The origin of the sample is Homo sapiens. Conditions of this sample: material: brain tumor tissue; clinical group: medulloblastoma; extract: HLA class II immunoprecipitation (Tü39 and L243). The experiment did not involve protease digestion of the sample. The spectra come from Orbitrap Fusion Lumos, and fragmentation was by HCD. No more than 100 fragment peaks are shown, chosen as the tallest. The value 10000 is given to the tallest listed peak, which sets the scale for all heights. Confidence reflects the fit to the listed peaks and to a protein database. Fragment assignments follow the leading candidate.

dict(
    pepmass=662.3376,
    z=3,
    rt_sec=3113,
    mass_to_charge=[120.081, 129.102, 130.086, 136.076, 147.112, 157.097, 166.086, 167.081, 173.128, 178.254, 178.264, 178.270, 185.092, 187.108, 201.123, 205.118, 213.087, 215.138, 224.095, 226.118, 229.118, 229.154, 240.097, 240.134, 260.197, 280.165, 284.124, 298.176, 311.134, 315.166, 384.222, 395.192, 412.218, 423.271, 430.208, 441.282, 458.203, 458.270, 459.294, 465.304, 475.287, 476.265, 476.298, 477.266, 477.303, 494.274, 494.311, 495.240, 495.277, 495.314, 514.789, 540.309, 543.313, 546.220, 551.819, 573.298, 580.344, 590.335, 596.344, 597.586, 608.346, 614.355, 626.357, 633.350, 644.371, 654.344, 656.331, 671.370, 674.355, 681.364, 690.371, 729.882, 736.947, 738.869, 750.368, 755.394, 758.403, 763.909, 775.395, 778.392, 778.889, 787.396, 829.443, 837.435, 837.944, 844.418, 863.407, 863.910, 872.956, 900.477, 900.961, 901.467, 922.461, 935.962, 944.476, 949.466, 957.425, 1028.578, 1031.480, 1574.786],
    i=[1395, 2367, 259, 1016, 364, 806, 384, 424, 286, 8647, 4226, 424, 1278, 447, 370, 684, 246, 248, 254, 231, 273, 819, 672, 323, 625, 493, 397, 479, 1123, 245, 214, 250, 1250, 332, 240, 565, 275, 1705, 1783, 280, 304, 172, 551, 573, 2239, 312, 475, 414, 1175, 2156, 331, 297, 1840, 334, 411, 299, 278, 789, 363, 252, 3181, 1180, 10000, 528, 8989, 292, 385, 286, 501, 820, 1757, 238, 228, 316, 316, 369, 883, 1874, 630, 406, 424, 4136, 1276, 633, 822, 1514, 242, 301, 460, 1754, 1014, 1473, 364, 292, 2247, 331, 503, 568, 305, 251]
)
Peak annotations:
* 147.112 = y1 +K
* 260.197 = y2 +L
* 543.313 = y5 +PGE
* 671.370 = y6 +Q
* 758.403 = y7 +S
* 829.443 = y8 +A
* 900.477 = y9 +A
* 1028.578 = y10 +K
* 514.789 = y10^2
* 738.869 = y14^2
* 787.396 = y15^2 +P
* 844.418 = y16^2 +N
* 900.961 = y17^2 +L
* 944.476 = y18^2 +S
* 185.092 = b2 +PS
* 298.176 = b3 +L
* 412.218 = b4 +N
* 957.425 = b9
* 863.407 = b17^2
* 129.102 = y1-18
* 130.086 = y1-17
* 654.344 = y6-17
* 778.392 = y15-18^2
* 778.889 = y15-17^2
* 935.962 = y18-17^2
* 167.081 = b2-18
* 280.165 = b3-18
* 395.192 = b4-17
* 157.097 = a2
* 384.222 = a4
* 656.331 = p-18^3
* 284.124 = int. PGE
* 315.166 = int. SLN
* 546.220 = int. PDGFE
* 120.081 = immonium F
* 863.910 = b17^2 13C
* 901.467 = y17^2 13C
Suggested sequence: PSLNPDGFEKAASQPGELK
Posterior probability: 99%
Runners-up: none found
PTMs: none; Chemical formula: C87H137N23O30; Calculated mass: 1983.9902 Da; Explained intensity: 31%; Bonds covered: 13 of 18; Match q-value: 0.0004; Measured neutral mass: 1983.991 Da; Residues the ladder does not order: D6-E9, P15-E17